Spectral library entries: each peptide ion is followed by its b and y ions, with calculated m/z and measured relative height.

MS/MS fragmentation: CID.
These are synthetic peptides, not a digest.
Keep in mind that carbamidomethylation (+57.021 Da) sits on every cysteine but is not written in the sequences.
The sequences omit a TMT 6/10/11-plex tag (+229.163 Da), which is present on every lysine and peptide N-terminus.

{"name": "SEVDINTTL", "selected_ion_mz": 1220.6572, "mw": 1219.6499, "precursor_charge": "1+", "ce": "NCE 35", "ms2": [[446.245, 1400, "b2"], [545.313, 1400, "b3"], [660.340, 10000, "b4"], [773.424, 4399, "b5"], [887.467, 4199, "b6"], [988.515, 3000, "b7"], [1089.562, 3501, "b8"]]}

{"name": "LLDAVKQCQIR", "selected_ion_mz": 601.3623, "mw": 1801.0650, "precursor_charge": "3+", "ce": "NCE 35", "ms2": [[175.119, 200, "y1"], [343.254, 600, "b1"], [416.262, 100, "y3"], [456.338, 300, "b2"], [531.308, 400, "y6++"], [549.868, 1100, "b6++"], [571.365, 5200, "b3"], [576.292, 200, "y4"], [580.842, 300, "y7++"], [613.897, 700, "b7++"], [616.361, 10000, "y8++"], [642.402, 600, "b4"], [673.874, 800, "y9++"], [693.913, 700, "b8++"], [704.351, 400, "y5"], [730.416, 1600, "y10++"], [741.471, 300, "b5"], [757.942, 2800, "b9++"], [814.484, 1600, "b10++"], [1061.609, 100, "y6"]]}

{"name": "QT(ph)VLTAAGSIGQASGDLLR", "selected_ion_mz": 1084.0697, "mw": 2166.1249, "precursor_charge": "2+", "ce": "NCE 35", "ms2": [[358.229, 800, "b1"], [401.287, 1600, "y3"], [458.746, 500, "y9++"], [515.288, 400, "y10++"], [516.314, 300, "y4"], [539.243, 1000, "b2"], [558.804, 200, "y11++"], [573.336, 600, "y5"], [587.315, 400, "y12++"], [622.833, 200, "y13++"], [638.311, 1000, "b3"], [658.352, 600, "y14++"], [660.367, 1100, "y6"], [708.876, 900, "y15++"], [731.405, 1100, "y7"], [751.395, 2100, "b4"], [765.418, 400, "y16++"], [814.952, 700, "y17++"], [852.443, 600, "b5"], [859.463, 1000, "y8"], [905.459, 1899, "y18++"], [916.485, 3301, "y9"], [923.480, 1300, "b6"], [994.517, 3101, "b7"], [1029.569, 2300, "y10"], [1051.539, 10000, "b8"], [1116.601, 1100, "y11"], [1138.571, 400, "b9"], [1173.622, 3701, "y12"], [1244.659, 3301, "y13"], [1251.655, 300, "b10"], [1308.676, 600, "b11"], [1315.696, 3601, "y14"], [1416.744, 4099, "y15"], [1436.735, 600, "b12"], [1507.772, 400, "b13"], [1529.828, 5098, "y16"], [1594.804, 500, "b14"], [1628.897, 4299, "y17"], [1651.825, 200, "b15"], [1766.852, 700, "b16"], [1809.911, 400, "y18"], [1993.021, 600, "b18"]]}

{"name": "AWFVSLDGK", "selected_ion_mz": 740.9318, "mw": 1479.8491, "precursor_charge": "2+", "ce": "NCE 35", "ms2": [[301.207, 1899, "b1"], [376.276, 300, "y1"], [433.297, 10000, "y2"], [487.287, 2600, "b2"], [548.324, 1600, "y3"], [634.355, 4900, "b3"], [661.408, 1100, "y4"], [733.423, 500, "b4"], [748.440, 3201, "y5"], [820.456, 1300, "b5"], [847.509, 2600, "y6"], [933.540, 600, "b6"], [994.577, 2500, "y7"], [1048.567, 7500, "b7"], [1105.588, 200, "b8"], [1180.656, 2000, "y8"]]}

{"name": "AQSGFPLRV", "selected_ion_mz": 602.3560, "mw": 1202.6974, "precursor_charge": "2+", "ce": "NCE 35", "ms2": [[274.187, 200, "y2"], [301.207, 1400, "b1"], [344.711, 200, "y6++"], [429.266, 1500, "b2"], [484.324, 1600, "y4"], [516.298, 900, "b3"], [543.817, 10000, "b8++"], [573.319, 1899, "b4"], [631.393, 500, "y5"], [688.414, 1100, "y6"], [720.388, 10000, "b5"], [775.446, 2000, "y7"], [817.441, 300, "b6"], [903.505, 2700, "y8"], [930.525, 2100, "b7"]]}

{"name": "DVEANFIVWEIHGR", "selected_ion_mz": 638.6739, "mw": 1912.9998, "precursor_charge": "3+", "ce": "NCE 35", "ms2": [[232.140, 700, "y2"], [345.197, 100, "b1"], [369.199, 1801, "y3"], [399.206, 1899, "y6++"], [444.266, 300, "b2"], [448.741, 1899, "y7++"], [482.283, 3501, "y4"], [505.283, 800, "y8++"], [573.308, 1500, "b3"], [578.817, 600, "y9++"], [611.326, 4399, "y5"], [644.345, 600, "b4"], [671.357, 200, "y11++"], [758.388, 6802, "b5"], [785.412, 100, "y13++"], [797.405, 10000, "y6"], [841.941, 2200, "b12++"], [870.451, 700, "b13++"], [896.474, 7598, "y7"], [905.457, 7002, "b6"], [1009.558, 1000, "y8"], [1018.541, 2900, "b7"], [1117.609, 2600, "b8"], [1303.688, 100, "b9"], [1432.731, 100, "b10"], [1545.815, 200, "b11"]]}

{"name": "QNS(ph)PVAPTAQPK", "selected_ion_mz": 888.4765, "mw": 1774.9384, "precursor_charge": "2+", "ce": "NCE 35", "ms2": [[358.229, 400, "b1"], [376.276, 300, "y1"], [472.272, 300, "b2"], [473.328, 2300, "y2"], [601.387, 200, "y3"], [639.270, 100, "b3"], [672.424, 300, "y4"], [773.472, 200, "y5"], [835.391, 10000, "b5"], [870.525, 2800, "y6"], [906.428, 1400, "b6"], [941.562, 700, "y7"], [1137.683, 3899, "y9"], [1303.625, 700, "b10"], [1304.681, 700, "y10"]]}

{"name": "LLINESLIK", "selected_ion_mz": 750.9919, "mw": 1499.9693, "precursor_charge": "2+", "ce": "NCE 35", "ms2": [[343.254, 6201, "b1"], [376.276, 6299, "y1"], [456.338, 8198, "b2"], [489.360, 3401, "y2"], [569.422, 5801, "b3"], [602.444, 1899, "y3"], [683.465, 2600, "b4"], [689.476, 6699, "y4"], [812.508, 4800, "b5"], [818.518, 2600, "y5"], [899.540, 2400, "b6"], [932.561, 10000, "y6"], [1012.624, 3999, "b7"], [1045.646, 7998, "y7"], [1125.708, 5098, "b8"], [1158.729, 7402, "y8"]]}

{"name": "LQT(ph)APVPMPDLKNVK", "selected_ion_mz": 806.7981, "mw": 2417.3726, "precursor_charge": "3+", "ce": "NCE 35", "ms2": [[343.254, 1100, "b1"], [376.276, 1100, "y1"], [471.313, 700, "b2"], [473.826, 200, "y4++"], [475.344, 400, "y2"], [530.368, 6401, "y5++"], [587.882, 100, "y6++"], [589.387, 500, "y3"], [636.408, 2900, "y7++"], [652.327, 300, "b3"], [701.928, 200, "y8++"], [723.364, 800, "b4"], [750.455, 10000, "y9++"], [848.515, 7100, "y11++"], [884.034, 8901, "y12++"], [915.504, 500, "b12++"], [919.485, 800, "b6"], [946.645, 200, "y4"], [972.525, 600, "b13++"], [1022.059, 600, "b14++"], [1038.570, 400, "y14++"], [1059.729, 600, "y5"], [1147.578, 400, "b8"], [1174.756, 200, "y6"], [1271.809, 600, "y7"], [1359.658, 600, "b10"], [1499.902, 300, "y9"]]}

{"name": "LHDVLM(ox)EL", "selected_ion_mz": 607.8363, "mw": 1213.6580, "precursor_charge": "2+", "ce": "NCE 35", "ms2": [[261.145, 600, "y2"], [343.254, 300, "b1"], [347.708, 1200, "b4++"], [404.250, 3601, "b5++"], [408.180, 1899, "y3"], [436.713, 100, "y7++"], [477.768, 8101, "b6++"], [480.313, 900, "b2"], [521.264, 1300, "y4"], [542.289, 10000, "b7++"], [595.340, 1700, "b3"], [620.332, 200, "y5"], [694.409, 4500, "b4"], [735.359, 200, "y6"], [807.493, 5498, "b5"], [872.418, 200, "y7"], [954.528, 1600, "b6"]]}